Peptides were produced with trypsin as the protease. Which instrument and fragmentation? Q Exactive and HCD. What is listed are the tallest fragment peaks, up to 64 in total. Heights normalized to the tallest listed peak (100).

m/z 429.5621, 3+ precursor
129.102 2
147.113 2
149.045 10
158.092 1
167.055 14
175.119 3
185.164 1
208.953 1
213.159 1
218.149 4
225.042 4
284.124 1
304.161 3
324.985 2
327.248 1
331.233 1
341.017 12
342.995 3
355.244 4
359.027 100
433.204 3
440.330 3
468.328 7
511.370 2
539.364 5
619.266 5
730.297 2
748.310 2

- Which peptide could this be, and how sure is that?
  #1 RVVLAEGEEER (almost certain, 99%)

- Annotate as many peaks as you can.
  468.328 [b4] | 619.266 [y5] | 539.364 [b5] | 355.244 [b3] | 304.161 [y2] | 175.119 [y1] | 440.330 [a4] | 433.204 [y3] | 748.310 [y6] | 511.370 [a5] | 730.297 [y6-H2O] | 327.248 [a3] | 158.092 [y1-NH3]

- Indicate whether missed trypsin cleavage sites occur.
  1 found, after R1.

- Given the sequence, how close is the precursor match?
  Expected m/z 429.5615; deviation +1.4 ppm.

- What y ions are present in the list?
  y1, y2, y3, y5 and y6.